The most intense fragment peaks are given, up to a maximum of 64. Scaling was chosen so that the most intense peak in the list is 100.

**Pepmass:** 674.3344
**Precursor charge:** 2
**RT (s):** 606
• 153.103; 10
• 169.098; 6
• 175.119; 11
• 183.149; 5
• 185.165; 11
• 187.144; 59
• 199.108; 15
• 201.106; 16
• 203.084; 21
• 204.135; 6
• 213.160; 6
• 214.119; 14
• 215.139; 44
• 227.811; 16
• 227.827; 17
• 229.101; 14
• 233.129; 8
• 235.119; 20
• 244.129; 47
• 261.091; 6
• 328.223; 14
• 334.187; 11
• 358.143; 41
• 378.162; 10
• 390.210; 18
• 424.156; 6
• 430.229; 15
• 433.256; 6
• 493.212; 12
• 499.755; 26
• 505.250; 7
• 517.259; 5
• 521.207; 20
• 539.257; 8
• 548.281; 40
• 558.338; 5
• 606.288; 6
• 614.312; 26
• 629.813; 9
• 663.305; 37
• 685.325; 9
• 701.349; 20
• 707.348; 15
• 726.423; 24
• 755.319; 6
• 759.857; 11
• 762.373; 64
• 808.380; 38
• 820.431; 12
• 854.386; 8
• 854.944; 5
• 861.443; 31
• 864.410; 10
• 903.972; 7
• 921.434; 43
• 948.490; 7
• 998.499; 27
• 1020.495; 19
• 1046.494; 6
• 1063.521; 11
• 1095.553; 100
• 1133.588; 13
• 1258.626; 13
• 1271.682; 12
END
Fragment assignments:
707.35 y(6)
214.12 b(3)
1258.63 y(12)-H2O
820.43 y(7)
175.12 y(1)
1063.52 y(9)
629.81 y(12)-H2O 2+
505.25 y(4)
948.49 y(8)
1046.49 y(9)-NH3
Possible peptides:
1) AAAADQLTTWGSR - probable, 90%
Chemical formula: C57H90N18O20 | Precursor error: -2.7 ppm | Explained intensity: 9% | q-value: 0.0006

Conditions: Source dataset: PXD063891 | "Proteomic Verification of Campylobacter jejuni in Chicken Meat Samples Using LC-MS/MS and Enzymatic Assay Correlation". Sample conditions: material: bacterial colonies isolated from retail chicken meat; medium: selective agar, microaerobic, 37 °C; extract: whole-cell lysate, in-gel trypsin digest. The digestion used trypsin. Acquisition was done on Orbitrap Exploris 240.